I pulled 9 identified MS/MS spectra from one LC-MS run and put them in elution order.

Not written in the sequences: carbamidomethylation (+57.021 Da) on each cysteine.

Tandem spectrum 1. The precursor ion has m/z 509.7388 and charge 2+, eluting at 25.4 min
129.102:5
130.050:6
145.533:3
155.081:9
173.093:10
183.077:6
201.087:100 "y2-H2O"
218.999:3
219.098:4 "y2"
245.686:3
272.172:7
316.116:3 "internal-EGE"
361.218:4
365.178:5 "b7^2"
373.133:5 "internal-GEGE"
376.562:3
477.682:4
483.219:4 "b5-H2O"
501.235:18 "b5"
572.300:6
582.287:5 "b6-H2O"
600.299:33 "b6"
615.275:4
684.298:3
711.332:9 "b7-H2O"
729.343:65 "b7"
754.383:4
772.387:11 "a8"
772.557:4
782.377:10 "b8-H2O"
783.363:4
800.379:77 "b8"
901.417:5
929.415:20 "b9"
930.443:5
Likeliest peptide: KGEGEVEAEA (99%)
Cleavages seen: 5 of 9

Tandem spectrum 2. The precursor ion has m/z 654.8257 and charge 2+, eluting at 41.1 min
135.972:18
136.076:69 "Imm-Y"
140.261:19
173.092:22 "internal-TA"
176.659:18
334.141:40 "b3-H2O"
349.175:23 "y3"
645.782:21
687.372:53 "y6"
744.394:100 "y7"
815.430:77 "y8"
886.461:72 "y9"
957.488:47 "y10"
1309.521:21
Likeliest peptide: YSTAAAGPQIDSK (99%)
Cleavages seen: 6 of 12

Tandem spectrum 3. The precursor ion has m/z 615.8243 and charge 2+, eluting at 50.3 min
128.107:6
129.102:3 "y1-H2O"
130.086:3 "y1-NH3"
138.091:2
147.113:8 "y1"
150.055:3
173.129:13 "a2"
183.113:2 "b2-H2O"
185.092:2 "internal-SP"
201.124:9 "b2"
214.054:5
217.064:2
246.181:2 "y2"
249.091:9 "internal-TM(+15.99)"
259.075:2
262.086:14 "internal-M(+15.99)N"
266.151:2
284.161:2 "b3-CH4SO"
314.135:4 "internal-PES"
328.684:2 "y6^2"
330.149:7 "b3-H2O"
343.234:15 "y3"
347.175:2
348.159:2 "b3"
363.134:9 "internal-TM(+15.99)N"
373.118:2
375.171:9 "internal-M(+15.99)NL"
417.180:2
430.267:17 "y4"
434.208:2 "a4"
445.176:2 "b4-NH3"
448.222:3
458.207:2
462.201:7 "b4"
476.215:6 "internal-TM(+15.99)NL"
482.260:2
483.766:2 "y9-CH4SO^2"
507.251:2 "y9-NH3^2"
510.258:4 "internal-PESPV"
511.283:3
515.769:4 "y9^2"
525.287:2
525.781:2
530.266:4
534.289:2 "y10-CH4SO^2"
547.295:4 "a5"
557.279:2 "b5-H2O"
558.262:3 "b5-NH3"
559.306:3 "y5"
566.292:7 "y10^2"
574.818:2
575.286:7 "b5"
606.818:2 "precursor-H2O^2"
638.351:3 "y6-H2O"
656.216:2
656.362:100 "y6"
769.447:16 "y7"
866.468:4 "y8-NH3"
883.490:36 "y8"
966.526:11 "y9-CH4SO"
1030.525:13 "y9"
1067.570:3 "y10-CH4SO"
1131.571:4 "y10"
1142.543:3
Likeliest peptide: VTM(+15.99)NLPESPVK (99%)
Cleavages seen: 10 of 10

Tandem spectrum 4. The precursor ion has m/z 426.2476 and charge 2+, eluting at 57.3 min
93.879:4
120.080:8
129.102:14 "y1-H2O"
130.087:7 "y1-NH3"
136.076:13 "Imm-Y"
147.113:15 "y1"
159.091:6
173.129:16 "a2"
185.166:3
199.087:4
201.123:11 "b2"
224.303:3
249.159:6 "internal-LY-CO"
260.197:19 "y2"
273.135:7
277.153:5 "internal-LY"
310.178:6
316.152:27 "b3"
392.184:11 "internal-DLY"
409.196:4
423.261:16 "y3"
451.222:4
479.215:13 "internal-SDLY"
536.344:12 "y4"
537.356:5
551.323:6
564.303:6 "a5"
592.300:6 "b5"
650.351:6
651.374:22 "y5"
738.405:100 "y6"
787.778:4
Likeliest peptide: ISDLYLK (99%)
Cleavages seen: 6 of 6

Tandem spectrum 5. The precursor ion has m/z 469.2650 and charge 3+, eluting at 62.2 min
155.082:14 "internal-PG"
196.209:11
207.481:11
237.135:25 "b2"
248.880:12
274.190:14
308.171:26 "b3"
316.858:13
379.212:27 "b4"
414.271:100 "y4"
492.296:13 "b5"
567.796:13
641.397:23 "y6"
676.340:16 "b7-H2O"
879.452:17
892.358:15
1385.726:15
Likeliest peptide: VHAAIDSANIPGLK (90%)
Cleavages seen: 6 of 13

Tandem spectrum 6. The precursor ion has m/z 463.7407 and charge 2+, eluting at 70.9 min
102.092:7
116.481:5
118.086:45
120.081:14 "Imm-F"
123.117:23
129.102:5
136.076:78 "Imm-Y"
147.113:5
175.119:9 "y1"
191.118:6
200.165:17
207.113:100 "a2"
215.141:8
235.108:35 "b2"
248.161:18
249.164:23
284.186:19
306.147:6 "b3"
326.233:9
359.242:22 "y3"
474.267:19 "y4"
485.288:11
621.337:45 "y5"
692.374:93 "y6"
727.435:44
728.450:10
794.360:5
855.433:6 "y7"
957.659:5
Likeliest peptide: AYAFDLAR (99%)
Cleavages seen: 6 of 7

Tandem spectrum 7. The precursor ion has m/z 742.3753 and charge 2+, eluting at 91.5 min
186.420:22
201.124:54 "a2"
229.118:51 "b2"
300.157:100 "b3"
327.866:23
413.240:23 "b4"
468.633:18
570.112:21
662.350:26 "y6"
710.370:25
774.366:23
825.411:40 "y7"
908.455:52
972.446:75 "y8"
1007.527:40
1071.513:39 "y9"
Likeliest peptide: DLALVM(+15.99)YESSAIR (99%)
Cleavages seen: 6 of 12

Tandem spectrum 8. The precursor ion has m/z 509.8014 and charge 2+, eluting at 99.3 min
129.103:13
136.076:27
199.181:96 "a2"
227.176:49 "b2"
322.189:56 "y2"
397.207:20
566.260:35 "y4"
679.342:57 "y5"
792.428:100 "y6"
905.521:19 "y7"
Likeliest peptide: LLLIEDFR (99%)
Cleavages seen: 5 of 7

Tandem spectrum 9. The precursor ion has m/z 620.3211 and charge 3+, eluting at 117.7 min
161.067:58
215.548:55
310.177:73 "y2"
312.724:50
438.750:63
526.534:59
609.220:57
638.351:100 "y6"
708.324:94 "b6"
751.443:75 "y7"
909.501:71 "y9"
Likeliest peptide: QSTDYLIESAISAAVYK (90%)
Cleavages seen: 5 of 16

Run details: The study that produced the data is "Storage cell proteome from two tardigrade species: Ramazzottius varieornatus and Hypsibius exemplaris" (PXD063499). The study covers Ramazzottius varieornatus and Hypsibius exemplaris. Two tardigrade species with different desiccation tolerance were compared by proteomics of their isolated storage cells, aiming to identify protein differences that could explain the tolerance disparity. Storage cells were isolated from starved adult animals of each species. Digestion was done with trypsin. MS/MS on Orbitrap Exploris 480, fragmentation by HCD.